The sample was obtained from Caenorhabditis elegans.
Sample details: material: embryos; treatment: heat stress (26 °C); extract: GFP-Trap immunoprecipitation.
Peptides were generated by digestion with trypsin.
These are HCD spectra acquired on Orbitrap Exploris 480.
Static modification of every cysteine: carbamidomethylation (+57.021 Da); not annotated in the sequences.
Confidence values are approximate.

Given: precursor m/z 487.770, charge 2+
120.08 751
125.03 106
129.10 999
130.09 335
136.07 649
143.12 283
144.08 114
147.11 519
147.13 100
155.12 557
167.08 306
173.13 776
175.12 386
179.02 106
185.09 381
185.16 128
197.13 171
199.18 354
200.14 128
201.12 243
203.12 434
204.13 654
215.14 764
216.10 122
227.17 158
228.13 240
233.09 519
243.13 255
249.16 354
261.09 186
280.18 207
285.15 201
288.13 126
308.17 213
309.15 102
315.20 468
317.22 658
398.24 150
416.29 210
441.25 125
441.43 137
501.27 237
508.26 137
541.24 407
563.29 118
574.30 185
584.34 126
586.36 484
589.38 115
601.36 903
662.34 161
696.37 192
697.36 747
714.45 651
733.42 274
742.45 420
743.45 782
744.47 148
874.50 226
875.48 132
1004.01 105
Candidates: {"EMINAVLGK": "very high"}
Mods: none
Formula: C42H75N11O13S
Backbone bonds with an ion: 6 of 8
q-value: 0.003
Species: Caenorhabditis elegans
Observed mass: 973.525 Da
Order not shown by the fragments: E1-M2, N4-A5
Peak labels: 147.11 is y1+, 204.13 is y2+, 317.22 is y3+, 416.29 is y4+, 601.36 is y6+, 714.45 is y7+, 261.09 is b2+, 129.10 is y1-H2O+, 130.09 is y1-NH3+, 584.34 is y6-NH3+, 541.24 is b5-H2O+, 233.09 is a2+, 285.15 is int(NAV), 398.24 is int(INAV)